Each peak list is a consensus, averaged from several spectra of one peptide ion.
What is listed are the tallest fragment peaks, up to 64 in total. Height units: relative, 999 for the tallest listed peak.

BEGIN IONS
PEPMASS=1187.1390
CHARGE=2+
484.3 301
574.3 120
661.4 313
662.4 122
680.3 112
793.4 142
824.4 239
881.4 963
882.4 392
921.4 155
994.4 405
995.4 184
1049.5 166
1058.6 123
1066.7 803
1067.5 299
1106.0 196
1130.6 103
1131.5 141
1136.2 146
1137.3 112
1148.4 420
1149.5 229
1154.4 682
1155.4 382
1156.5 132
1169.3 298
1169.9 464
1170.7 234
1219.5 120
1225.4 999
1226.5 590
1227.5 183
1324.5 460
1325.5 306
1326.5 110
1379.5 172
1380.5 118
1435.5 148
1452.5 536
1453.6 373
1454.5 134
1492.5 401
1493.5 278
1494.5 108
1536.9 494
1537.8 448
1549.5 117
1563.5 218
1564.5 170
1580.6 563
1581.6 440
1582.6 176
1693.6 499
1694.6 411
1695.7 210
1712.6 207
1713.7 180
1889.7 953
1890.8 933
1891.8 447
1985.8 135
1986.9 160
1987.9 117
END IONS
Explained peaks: {"y(5)": 574.3, "y(6)": 661.4, "y(7)": 824.4, "y(8)": 881.4, "y(9)": 994.4, "y(10)": 1154.4, "y(11)": 1225.4, "y(12)": 1324.5, "y(13)": 1452.5, "y(14)": 1580.6, "y(15)": 1693.6, "y(17)": 1889.7, "y(19)^2+": 1066.7, "b(4)": 484.3, "b(6)": 680.3, "b(7)": 793.4, "b(8)": 921.4, "b(9)": 1049.5, "b(10)": 1148.4, "b(11)": 1219.5, "b(12)": 1379.5, "b(13)": 1492.5, "b(14)": 1549.5, "b(15)": 1712.6, "b(18)": 1985.8, "y(13)-17": 1435.5, "y(14)-17": 1563.5, "b(10)-17": 1131.5, "y(20)^2+ or b(10)-18": 1130.6, "y(6) M+1": 662.4, "y(8) M+1": 882.4, "y(9) M+1": 995.4, "b(10) M+1": 1149.5, "y(10) M+1": 1155.4, "y(11) M+1": 1226.5, "y(12) M+1": 1325.5, "b(12) M+1": 1380.5, "y(13) M+1": 1453.6, "b(13) M+1": 1493.5, "y(14)-17 M+1": 1564.5, "y(14) M+1": 1581.6, "y(15) M+1": 1694.6, "b(15) M+1": 1713.7, "y(17) M+1": 1890.8, "b(18) M+1": 1986.9}
Ranking: {"IQKNPVLQQVAC[+57.0215]LGYSSVVNR": "99%"}
Modifications: carbamidomethylation on C12 | Formula: C103H173N31O31S | Theoretical neutral mass: 2372.2634 Da | Explained intensity: 78% | Backbone bonds with an ion: 14 of 20 | From protein: Vitellogenin-2 (VTG2, P02845) | Location: 425-445

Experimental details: Organism: Gallus gallus. Fragmentation mode: CID. Expect fragment mass errors of up to 0.5 m/z.